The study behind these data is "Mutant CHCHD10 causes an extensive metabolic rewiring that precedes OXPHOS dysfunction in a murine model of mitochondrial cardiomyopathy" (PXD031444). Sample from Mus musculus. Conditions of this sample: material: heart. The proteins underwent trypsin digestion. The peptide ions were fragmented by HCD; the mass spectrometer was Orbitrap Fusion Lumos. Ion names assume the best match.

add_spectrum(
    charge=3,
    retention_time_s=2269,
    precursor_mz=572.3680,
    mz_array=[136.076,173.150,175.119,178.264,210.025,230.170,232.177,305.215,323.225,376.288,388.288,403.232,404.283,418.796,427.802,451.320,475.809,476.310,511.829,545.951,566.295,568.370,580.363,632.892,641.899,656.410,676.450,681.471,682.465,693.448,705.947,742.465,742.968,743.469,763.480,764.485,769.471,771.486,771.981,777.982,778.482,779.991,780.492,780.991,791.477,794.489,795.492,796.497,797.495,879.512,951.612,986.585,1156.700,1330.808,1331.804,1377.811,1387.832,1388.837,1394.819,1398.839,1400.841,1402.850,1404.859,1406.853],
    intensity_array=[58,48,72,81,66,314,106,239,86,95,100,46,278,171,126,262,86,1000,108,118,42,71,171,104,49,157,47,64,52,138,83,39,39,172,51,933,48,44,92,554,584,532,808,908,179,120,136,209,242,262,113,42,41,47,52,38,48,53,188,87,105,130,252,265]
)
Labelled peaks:
- 451.320: y1 +K(tmtpro)
- 580.363: y2 +E
- 693.448: y3 +L
- 764.485: y4 +A
- 879.512: y5 +D
- 656.410: y6(2+) +K(tmtpro)
- 404.283: b1 +(tmtpro)-V
- 418.796: b2(2+) +K(tmtpro)
- 951.612: b3 +D
- 476.310: b3(2+)
- 511.829: b4(2+) +A
- 568.370: b5(2+) +L
- 632.892: b6(2+) +E
- 376.288: a1
- 305.215: whole tag
Likeliest peptide: (tmtpro)-VK(tmtpro)DALEK(tmtpro) (prob. 0.99)
PTMs: a TMTpro tag on the N-terminus, a TMTpro tag on K2 and a TMTpro tag on K7
Formula: C59[13C]21H138N12[15N]6O21
Mass error: +0.6 ppm
Intensity explained: 35%
Bond coverage: 6 of 6
Observed mass: 1714.082 Da
Stretches of unproven order: none